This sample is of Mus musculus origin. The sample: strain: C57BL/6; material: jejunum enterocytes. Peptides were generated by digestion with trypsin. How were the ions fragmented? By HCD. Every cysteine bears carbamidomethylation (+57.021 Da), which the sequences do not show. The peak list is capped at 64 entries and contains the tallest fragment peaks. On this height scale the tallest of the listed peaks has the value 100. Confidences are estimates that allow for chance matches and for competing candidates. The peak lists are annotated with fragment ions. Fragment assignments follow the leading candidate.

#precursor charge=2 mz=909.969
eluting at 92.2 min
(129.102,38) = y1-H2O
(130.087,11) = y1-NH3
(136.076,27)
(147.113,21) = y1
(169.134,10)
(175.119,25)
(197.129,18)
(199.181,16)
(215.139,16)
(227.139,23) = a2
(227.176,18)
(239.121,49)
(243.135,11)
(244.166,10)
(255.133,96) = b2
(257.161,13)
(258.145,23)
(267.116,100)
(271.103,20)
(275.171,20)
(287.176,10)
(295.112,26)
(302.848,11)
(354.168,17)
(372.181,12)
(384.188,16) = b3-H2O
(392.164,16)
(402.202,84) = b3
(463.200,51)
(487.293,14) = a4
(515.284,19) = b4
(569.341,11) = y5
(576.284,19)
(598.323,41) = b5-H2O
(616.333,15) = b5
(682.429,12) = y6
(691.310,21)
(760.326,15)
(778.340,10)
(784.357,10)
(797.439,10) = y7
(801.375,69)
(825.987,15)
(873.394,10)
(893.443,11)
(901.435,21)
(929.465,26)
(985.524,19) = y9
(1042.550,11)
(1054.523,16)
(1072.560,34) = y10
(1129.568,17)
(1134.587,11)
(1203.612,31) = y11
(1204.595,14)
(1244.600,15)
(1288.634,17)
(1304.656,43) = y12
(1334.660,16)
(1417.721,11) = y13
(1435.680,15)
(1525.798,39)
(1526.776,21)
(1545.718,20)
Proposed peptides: {"(+26.02)-LDFLTMSSTDLHTALK": "85%", "anything else": "15%"}
Cleavages seen: 10 of 15
Precursor neutral mass: 1817.923 Da